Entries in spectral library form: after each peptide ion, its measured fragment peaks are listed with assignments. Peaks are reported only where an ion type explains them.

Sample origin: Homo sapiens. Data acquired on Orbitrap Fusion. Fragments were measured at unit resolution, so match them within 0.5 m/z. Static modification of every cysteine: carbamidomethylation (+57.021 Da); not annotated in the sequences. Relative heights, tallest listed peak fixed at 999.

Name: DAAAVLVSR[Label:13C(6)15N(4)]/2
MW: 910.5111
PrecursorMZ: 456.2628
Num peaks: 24
159.10 767 a2
167.14 70 y1-H2O
169.11 29 b2-H2O
185.11 413 y1
187.05 999 b2
240.11 55 b3-H2O
254.15 187 y2-H2O
258.04 652 b3
272.17 135 y2
329.16 202 b4
353.19 118 y3-H2O
371.24 340 y3
372.26 29 y3+i
428.20 27 b5
466.29 80 y4-H2O
484.34 741 y4
485.27 162 y4+i
583.39 729 y5
584.37 152 y5+i
654.43 709 y6
655.51 190 y6+i
707.44 24 y7-H2O
725.46 482 y7
726.40 165 y7+i
Posterior probability: 0.99

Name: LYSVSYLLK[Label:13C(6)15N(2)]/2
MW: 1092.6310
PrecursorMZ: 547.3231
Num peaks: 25
136.05 999 Imm-Y
155.08 115 y1
249.11 666 a2
251.07 129 y2-NH3
268.20 119 y2
277.11 141 b2
346.19 79 b3-H2O
364.15 146 b3
365.15 35 b3+i
381.24 124 y3
463.23 25 b4
532.23 85 b5-H2O
533.20 24 b5-H2O+i
544.36 50 y4
550.34 52 b5
631.44 132 y5
632.31 40 y5+i
695.30 25 b6-H2O
730.43 67 y6
731.42 30 y6+i
817.47 486 y7
818.45 230 y7+i
962.53 46 y8-H2O
980.51 151 y8
981.53 102 y8+i
Posterior probability: 0.99

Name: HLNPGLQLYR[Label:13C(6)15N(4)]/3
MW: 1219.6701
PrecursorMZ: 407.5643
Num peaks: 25
136.09 505 Imm-Y
167.09 146 y1-H2O
183.13 82 b3^2
185.14 540 y1
223.14 261 a2
233.12 61 b2-H2O
251.10 545 b2
260.16 78 b5^2
330.13 249 y2-H2O
347.16 774 b3-H2O
348.14 494 y2
365.15 999 b3
366.10 204 b3+i
443.19 60 y3-H2O
461.22 382 y3
519.23 394 b5
520.21 95 b5+i
571.29 123 y4-H2O
572.26 306 y4-NH3
573.25 74 y4-NH3+i
589.30 511 y4
590.30 118 y4+i
632.29 68 b6
702.37 126 y5
759.37 49 y6
Posterior probability: 0.99

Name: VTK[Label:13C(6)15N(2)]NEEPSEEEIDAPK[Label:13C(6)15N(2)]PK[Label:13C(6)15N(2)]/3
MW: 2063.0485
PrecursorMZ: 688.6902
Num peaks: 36
169.10 58 b3^2
173.13 149 a2
201.12 157 b2
234.17 999 y2-H2O
252.17 630 y2
388.33 118 y3
451.28 73 b4
485.32 487 y4
486.28 74 y4+i
556.35 484 y5
557.26 108 y5+i
576.39 73 b10^2
580.37 75 b5
671.36 732 y6
672.39 236 y6+i
678.55 136 y12^2
691.31 81 b6-H2O
692.35 87 b6-NH3
709.36 272 b6
710.35 87 b6+i
784.47 329 y7
785.48 148 y7+i
876.44 98 b8-NH3
893.40 62 b8
895.54 90 y8-H2O
913.47 244 y8
914.48 141 y8+i
1022.44 116 b9
1042.53 167 y9
1043.54 112 y9+i
1151.43 63 b10
1258.60 69 y11
1280.51 69 b11
1281.45 59 b11+i
1355.59 109 y12
1356.60 82 y12+i
Posterior probability: 0.99

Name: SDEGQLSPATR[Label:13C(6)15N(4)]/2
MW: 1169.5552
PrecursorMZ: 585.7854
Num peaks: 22
175.09 367 a2
185.13 394 y1
203.06 400 b2
332.13 188 b3
371.16 125 b4-H2O
454.27 647 y4
455.36 189 y4+i
499.21 141 b5-H2O
517.24 192 b5
541.33 999 y5
542.36 215 y5+i
576.58 373 precursor-H2O^2
636.36 118 y6-H2O
654.45 829 y6
655.41 323 y6+i
765.37 116 y7-NH3
782.43 304 y7
822.43 128 y8-NH3
839.48 547 y8
840.45 227 y8+i
968.50 179 y9
986.42 128 b10
Posterior probability: 0.99